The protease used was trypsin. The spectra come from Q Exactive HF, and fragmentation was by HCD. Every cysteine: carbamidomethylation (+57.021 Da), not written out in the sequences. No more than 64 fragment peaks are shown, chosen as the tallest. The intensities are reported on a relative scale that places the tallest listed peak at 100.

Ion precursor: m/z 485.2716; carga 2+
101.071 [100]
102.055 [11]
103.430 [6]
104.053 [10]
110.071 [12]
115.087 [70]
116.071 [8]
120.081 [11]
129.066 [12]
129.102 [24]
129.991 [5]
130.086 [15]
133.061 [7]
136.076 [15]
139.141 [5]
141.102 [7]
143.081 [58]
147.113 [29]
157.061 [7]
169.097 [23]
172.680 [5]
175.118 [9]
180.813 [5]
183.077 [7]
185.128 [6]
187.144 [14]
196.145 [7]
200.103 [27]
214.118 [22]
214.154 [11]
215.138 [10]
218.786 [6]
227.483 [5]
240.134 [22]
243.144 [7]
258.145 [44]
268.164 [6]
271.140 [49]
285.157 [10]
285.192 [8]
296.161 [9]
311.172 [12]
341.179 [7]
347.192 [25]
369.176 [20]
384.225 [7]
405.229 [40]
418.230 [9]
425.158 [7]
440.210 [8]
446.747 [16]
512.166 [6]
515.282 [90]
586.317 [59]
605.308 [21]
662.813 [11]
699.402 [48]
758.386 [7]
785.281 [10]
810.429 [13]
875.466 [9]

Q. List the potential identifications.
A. AAQLAPAAEK (firm)

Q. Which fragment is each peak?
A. 147.113 (y1) | 347.192 (y3) | 418.230 (y4) | 515.282 (y5) | 258.145 (y5^2) | 586.317 (y6) | 699.402 (y7) | 143.081 (b2) | 271.140 (b3) | 384.225 (b4) | 129.102 (y1-H2O) | 130.086 (y1-NH3) | 810.429 (y8-NH3) | 405.229 (y8-H2O^2) | 115.087 (a2) | 243.144 (a3) | 141.102 (int(AP-CO)) | 169.097 (int(AP)) | 185.128 (int(LA)) | 200.103 (int(AQ)) | 240.134 (int(APA)) | 311.172 (int(APAA)) | 369.176 (int(PAAE)) | 101.071 (Q immonium) | 102.055 (E immonium)

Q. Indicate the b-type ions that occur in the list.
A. b2, b3 and b4.

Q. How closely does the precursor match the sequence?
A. Using the theoretical m/z of 485.2718, one obtains an error of -0.5 ppm.

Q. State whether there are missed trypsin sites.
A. Zero.